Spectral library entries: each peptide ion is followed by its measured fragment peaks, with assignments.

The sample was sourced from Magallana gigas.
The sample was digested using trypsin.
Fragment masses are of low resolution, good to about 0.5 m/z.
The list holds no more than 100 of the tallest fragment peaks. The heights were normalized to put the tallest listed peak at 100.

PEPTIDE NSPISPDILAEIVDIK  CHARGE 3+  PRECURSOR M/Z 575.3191
202.00 (7) [b2], 260.23 (8) [y2], 357.40 (5), 367.45 (6), 374.36 (8),
375.33 (41) [y3], 376.30 (9) [y3 13C], 394.25 (10) [b4-H2O or y7^2], 394.88 (9), 412.34 (17),
413.24 (8), 436.32 (7), 437.24 (5), 450.95 (13) [y8^2], 460.46 (16) [b9-H2O^2],
468.27 (9), 469.21 (19) [b9^2], 469.88 (24), 473.34 (5), 474.33 (35) [y4],
475.39 (8) [y4 13C], 486.94 (6), 488.03 (7), 495.95 (21) [b10-H2O^2], 496.73 (15),
504.88 (36) [b10^2], 505.84 (7), 508.40 (14), 525.42 (5), 537.37 (28),
538.32 (13), 545.49 (6), 546.31 (14), 547.26 (5), 557.23 (11),
558.26 (13), 559.25 (6), 560.31 (49) [b11-H2O^2], 561.52 (7), 563.49 (25),
566.52 (20), 585.31 (9), 587.39 (23) [y5], 588.37 (9) [y5 13C], 612.36 (5),
616.95 (24) [b12-H2O^2], 618.00 (6), 625.78 (20) [b12^2], 626.44 (19), 635.26 (18),
635.91 (6), 644.61 (11), 645.44 (5), 650.45 (6), 657.00 (9) [y12^2],
662.27 (5), 666.67 (21), 667.71 (9), 671.14 (7), 673.49 (11),
675.58 (54) [b13^2], 676.61 (22), 694.46 (6), 716.44 (49) [y6], 717.49 (16) [y6 13C],
718.54 (7), 724.14 (5), 733.09 (11) [b14^2], 734.27 (25), 736.48 (7),
740.73 (11), 747.36 (6), 748.82 (5), 749.49 (8), 752.54 (5),
760.71 (13), 762.16 (100) [y14^2], 763.00 (21), 769.69 (15), 770.59 (9),
780.75 (6), 781.59 (9), 787.46 (43) [y7], 788.45 (39), 789.62 (14),
790.38 (34), 791.37 (15), 806.35 (9), 807.46 (8), 824.42 (26) [b8],
825.37 (14) [b8 13C], 846.39 (6), 900.57 (6) [y8], 935.55 (6), 937.58 (9) [b9],
938.62 (9), 992.58 (6), 1053.40 (17), 1137.50 (7) [b11], 1166.51 (8)
Probability: 99%

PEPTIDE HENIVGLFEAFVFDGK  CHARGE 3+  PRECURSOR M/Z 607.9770
186.10 (2), 204.19 (5) [y2], 277.22 (12), 318.16 (3), 319.21 (18) [y3],
320.38 (3), 326.11 (5), 348.28 (7), 356.69 (4), 373.98 (3),
382.40 (18) [b7^2], 392.26 (3), 430.57 (3), 447.38 (7), 448.34 (12),
455.89 (29) [b8^2], 456.74 (4), 466.28 (65) [y4], 467.30 (12) [y4 13C], 468.31 (4),
479.00 (3), 494.29 (5) [b4], 495.23 (3), 506.51 (4), 512.86 (4),
518.29 (3), 520.41 (52) [b9^2], 521.20 (7), 521.83 (5), 530.56 (9) [y9^2],
531.27 (2), 541.88 (3), 542.89 (3), 547.26 (7), 547.90 (4),
554.61 (2), 555.97 (82) [b10^2], 556.94 (10), 565.26 (36) [y5], 566.36 (12) [y5 13C],
573.00 (6), 574.09 (3), 580.17 (5), 581.16 (3), 590.19 (6),
591.22 (6), 593.30 (15) [b5], 594.37 (6) [b5 13C], 595.61 (6), 596.22 (5),
597.20 (2), 615.75 (5), 620.94 (10), 629.47 (52) [b11^2], 630.36 (7),
650.40 (16) [b6], 651.34 (5) [b6 13C], 665.12 (9) [y12^2], 665.99 (6), 670.27 (11),
671.12 (5), 679.07 (100) [b12^2], 679.92 (22), 692.43 (3), 694.46 (9) [y6-H2O],
695.70 (7), 703.17 (8), 712.42 (62) [y6], 713.43 (24) [y6 13C], 714.50 (3),
716.10 (3), 722.29 (3), 725.34 (3), 738.80 (6), 744.22 (3),
752.68 (55) [b13^2], 753.45 (12), 763.44 (50) [b7], 764.47 (21) [b7 13C], 765.41 (11),
783.34 (36) [y7], 784.52 (14) [y7 13C], 789.43 (4), 809.95 (8) [b14^2], 810.67 (12),
838.56 (4) [b15^2], 910.58 (8) [b8], 911.52 (4) [b8 13C], 912.47 (14) [y8], 913.55 (10) [y8 13C],
1039.44 (3), 1040.48 (3), 1046.51 (3), 1059.50 (11) [y9], 1060.62 (7) [y9 13C],
1110.64 (4) [b10], 1111.59 (3) [b10 13C], 1211.92 (3), 1257.63 (3) [b11], 1258.67 (4)
Probability: 99%